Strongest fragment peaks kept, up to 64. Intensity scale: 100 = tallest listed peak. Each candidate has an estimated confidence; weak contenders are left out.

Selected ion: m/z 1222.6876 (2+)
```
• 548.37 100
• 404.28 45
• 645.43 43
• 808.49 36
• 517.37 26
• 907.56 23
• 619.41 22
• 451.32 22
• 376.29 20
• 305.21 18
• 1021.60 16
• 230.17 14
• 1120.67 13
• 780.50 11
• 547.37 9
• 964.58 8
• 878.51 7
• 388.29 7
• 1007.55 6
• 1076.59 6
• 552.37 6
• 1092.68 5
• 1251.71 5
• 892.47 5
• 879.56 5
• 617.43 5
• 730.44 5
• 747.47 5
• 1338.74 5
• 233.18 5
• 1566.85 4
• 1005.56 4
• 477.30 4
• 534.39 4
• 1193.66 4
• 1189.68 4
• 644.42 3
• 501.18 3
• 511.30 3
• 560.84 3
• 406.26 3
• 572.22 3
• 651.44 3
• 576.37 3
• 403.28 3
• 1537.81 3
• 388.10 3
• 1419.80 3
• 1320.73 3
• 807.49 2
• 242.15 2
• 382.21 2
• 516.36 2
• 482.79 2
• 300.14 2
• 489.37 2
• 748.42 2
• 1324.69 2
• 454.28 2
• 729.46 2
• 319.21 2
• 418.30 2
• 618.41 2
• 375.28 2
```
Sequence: (+304.21)-VLQYVGGVMSVEMQAPK(+304.21)
Certainty: 99%
Elemental formula: C97[13C]14H184N22[15N]4O30S2; Bonds covered: 16 of 16; Species: Mus musculus
Explained peaks: {"451.32": "y1", "548.37": "y2", "619.41": "y3", "747.47": "y4", "878.51": "y5", "1007.55": "y6", "1193.66": "y8", "1324.69": "y9", "1537.81": "y12", "404.28": "b1", "517.37": "b2", "645.43": "b3", "808.49": "b4", "907.56": "b5", "964.58": "b6", "1021.60": "b7", "1120.67": "b8", "1251.71": "b9", "1338.74": "b10", "1566.85": "b12", "729.46": "y4-H2O", "730.44": "y4-NH3", "1320.73": "b10-H2O", "1419.80": "b11-H2O", "376.29": "a1", "489.37": "a2", "617.43": "a3", "780.50": "a4", "879.56": "a5", "1092.68": "a8", "242.15": "int. LQ", "305.21": "tag ion"}

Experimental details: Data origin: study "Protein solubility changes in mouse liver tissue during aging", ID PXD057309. The sample was taken from Mus musculus. Liver fractions run on short gels, in-gel trypsin digestion, TMT 18-plex labelling, pooled, basic pH reverse-phase offline fractionation, nano C18 acidic LC-MS/MS (90 min) in data-dependent HCD mode. Sample conditions: run type: fraction series; material: liver; fraction: 15. The digesting enzyme was trypsin. Mass spectrometer: Orbitrap Exploris 480. Fragmentation method: HCD.